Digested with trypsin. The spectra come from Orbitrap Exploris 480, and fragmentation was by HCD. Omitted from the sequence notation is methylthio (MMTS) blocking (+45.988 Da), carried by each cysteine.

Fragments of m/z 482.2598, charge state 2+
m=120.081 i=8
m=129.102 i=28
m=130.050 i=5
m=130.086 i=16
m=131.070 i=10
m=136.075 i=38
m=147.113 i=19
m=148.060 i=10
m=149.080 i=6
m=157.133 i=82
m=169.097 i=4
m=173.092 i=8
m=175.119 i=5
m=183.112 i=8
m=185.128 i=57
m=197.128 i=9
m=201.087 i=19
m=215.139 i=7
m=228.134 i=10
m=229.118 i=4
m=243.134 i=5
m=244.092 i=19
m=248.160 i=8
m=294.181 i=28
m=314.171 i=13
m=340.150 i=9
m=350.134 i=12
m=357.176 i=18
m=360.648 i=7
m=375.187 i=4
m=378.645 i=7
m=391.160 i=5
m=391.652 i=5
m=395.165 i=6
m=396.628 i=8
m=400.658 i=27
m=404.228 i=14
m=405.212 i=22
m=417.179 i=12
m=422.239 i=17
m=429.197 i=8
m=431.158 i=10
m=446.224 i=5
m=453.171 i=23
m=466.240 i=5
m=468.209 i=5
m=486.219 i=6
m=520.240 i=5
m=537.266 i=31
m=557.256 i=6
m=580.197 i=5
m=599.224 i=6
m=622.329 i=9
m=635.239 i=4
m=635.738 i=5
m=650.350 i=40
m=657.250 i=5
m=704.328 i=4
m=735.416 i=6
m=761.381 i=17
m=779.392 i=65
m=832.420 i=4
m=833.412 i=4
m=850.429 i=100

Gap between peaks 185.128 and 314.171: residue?
gap=129.043; residue=glutamate (E); residue mass=129.043

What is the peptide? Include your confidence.
IAELDQFK
Certainty: 0.99

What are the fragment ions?
ion	m/z
Imm-F	120.081
y_1-H2O	129.102
y_1-NH3	130.086
y_1	147.113
a_2	157.133
int AE-CO	173.092
b_2	185.128
int AE	201.087
int EL-CO	215.139
int LD	229.118
int EL	243.134
int DQ	244.092
y_2	294.181
b_3	314.171
int LDQ	357.176
int DQF	391.160
y_3-H2O	404.228
y_3-NH3	405.212
y_3	422.239
int AELD	429.197
int ELDQ	486.219
y_4-NH3	520.240
y_4	537.266
y_5	650.350
y_6-H2O	761.381
y_6	779.392
y_7-H2O	832.420
y_7	850.429

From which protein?
Uncharacterized protein (Mp_1g20920, A0AAF6ASG5), residues 484 to 491; the same sequence is also encoded elsewhere (other genes: 1).

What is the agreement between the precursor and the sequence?
Expected m/z 482.2609; deviation -2.3 ppm.